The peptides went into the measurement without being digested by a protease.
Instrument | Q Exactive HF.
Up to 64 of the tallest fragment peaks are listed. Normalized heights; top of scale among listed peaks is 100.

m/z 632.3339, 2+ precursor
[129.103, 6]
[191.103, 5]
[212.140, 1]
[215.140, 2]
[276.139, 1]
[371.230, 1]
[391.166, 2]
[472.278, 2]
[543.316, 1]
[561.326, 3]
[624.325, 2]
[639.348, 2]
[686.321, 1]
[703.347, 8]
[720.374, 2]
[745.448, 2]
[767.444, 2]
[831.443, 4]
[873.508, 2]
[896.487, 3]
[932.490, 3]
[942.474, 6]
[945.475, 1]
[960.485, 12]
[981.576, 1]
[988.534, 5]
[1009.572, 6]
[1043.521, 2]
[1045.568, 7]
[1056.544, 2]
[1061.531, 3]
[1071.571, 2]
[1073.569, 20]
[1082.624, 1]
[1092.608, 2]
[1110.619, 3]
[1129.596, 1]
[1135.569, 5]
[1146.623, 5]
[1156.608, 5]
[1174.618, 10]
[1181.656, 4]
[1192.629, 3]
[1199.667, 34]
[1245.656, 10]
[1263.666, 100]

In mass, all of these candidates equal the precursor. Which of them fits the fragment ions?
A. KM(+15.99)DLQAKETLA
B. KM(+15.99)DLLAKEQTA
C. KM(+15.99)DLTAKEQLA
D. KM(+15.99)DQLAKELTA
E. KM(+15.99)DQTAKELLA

D, sequence KM(+15.99)DQLAKELTA. Matched b and y ions stand at 11 for A, 8 for B, 7 for C, 13 for D and 8 for E.

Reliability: confident, 99%
Annotated peaks:
191.103  y2
212.140  b2-64
276.139  b2
371.230  internal KEL
391.166  b3
472.278  internal KELT
543.316  y5-18
561.326  y5
639.348  b6-64
686.321  b6-17
703.347  b6
745.448  y7
767.444  b7-64
831.443  b7
873.508  y8
896.487  b8-64
932.490  a8
942.474  b8-18
960.485  b8
988.534  y9
1009.572  b9-64
1045.568  a9
1056.544  b9-17
1071.571  y10-64
1073.569  b9
1110.619  b10-64
1135.569  y10
1146.623  a10
1156.608  b10-18
1174.618  b10
1263.666  parent